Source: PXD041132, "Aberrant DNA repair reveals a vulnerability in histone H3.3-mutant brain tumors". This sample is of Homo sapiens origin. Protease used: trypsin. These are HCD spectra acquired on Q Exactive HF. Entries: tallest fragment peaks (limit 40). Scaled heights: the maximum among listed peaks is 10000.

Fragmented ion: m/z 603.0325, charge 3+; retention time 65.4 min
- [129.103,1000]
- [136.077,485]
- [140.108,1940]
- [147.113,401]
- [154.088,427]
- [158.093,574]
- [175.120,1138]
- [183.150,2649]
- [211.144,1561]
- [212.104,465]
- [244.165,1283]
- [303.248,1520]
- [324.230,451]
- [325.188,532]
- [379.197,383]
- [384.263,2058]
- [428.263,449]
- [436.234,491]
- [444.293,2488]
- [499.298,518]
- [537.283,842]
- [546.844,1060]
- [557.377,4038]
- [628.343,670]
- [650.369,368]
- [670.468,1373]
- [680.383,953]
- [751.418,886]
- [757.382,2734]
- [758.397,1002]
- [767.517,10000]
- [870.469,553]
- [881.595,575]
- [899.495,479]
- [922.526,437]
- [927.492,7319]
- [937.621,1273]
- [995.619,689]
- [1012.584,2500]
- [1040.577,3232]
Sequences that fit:
* RSK[+56.0262]AEELGLPILGVLR [probable, 90%]
Mods: propionylation on K3
Calculated monoisotopic mass: 1806.0727 Da
Precursor error: +1.6 ppm
Share of listed intensity explained: 75%
Cleavages seen: 11 of 15
Source protein: 3-ketoacyl-CoA thiolase, peroxisomal (ACAA1, P09110)
Protein's organism: Homo sapiens
Neutral mass: 1806.076 Da
Order taken from the database: R1-K3, G13-L15
Fragment assignments:
- [129.103,1000] <unassigned>
- [136.077,485] <unassigned>
- [140.108,1940] <unassigned>
- [147.113,401] <unassigned>
- [154.088,427] <unassigned>
- [158.093,574] <y1-NH3>
- [175.120,1138] <y1>
- [183.150,2649] <internal LP-CO>
- [211.144,1561] <internal LP>
- [212.104,465] <unassigned>
- [244.165,1283] <unassigned>
- [303.248,1520] <unassigned>
- [324.230,451] <internal LPI>
- [325.188,532] <unassigned>
- [379.197,383] <b6++>
- [384.263,2058] <y7++>
- [428.263,449] <b3>
- [436.234,491] <unassigned>
- [444.293,2488] <y4>
- [499.298,518] <b4>
- [537.283,842] <unassigned>
- [546.844,1060] <unassigned>
- [557.377,4038] <y5>
- [628.343,670] <b5>
- [650.369,368] <unassigned>
- [670.468,1373] <y6>
- [680.383,953] <unassigned>
- [751.418,886] <unassigned>
- [757.382,2734] <b6>
- [758.397,1002] <unassigned>
- [767.517,10000] <y7>
- [870.469,553] <b7>
- [881.595,575] <unassigned>
- [899.495,479] <a8>
- [922.526,437] <unassigned>
- [927.492,7319] <b8>
- [937.621,1273] <y9>
- [995.619,689] <unassigned>
- [1012.584,2500] <a9>
- [1040.577,3232] <b9>